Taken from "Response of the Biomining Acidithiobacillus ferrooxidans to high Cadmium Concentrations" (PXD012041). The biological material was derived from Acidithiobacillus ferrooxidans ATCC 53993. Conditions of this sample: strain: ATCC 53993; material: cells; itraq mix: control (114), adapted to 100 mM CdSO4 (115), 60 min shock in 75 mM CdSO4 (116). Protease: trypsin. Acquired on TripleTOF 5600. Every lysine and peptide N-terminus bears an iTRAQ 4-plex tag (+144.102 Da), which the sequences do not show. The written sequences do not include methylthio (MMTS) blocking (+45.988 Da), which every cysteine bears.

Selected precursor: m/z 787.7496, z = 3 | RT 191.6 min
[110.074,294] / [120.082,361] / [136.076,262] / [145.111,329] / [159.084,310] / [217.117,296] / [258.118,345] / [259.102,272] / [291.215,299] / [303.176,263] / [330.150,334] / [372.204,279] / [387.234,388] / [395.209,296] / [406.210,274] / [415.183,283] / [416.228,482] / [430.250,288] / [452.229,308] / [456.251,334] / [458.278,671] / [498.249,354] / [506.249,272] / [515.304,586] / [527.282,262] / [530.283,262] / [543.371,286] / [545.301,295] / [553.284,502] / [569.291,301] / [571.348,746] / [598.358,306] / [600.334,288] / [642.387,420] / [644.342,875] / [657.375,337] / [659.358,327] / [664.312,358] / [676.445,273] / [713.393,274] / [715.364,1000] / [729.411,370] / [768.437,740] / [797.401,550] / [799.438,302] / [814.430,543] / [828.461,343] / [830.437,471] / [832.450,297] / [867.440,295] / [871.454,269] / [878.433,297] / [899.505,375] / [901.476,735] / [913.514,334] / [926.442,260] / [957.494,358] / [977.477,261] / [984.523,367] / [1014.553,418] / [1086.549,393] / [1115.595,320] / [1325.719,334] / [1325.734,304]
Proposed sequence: IEALASGIMDTTIAWVLEQR 90%
PTMs: only the fixed ones
Formula: C102[13C]3H173N26[15N]O32S
Calculated mass: 2360.2532 Da
Intensity explained: 29%
Bonds covered: 12 of 19
Protein match: Glutathione S-transferase (DN052_07315, A0A2W1K7I6)
Location: 93-112
Protein's organism: Acidithiobacillus ferrooxidans
Observed mass: 2360.227 Da
Order taken from the database: I1-E2, G7-I8, M9-T11, W15-V16, L17-E18, Q19-R20
Peak identities: {"303.176": "y2+", "387.234": "b2+", "415.183": "y3-NH3+", "458.278": "b3+", "527.282": "y4-H2O+", "545.301": "y4+", "571.348": "b4+", "600.334": "y10-NH3++", "642.387": "b5+", "729.411": "b6+", "768.437": "b7-H2O+", "830.437": "y6+", "899.505": "b8+", "901.476": "y7+", "1014.553": "y8+", "1115.595": "y9+"}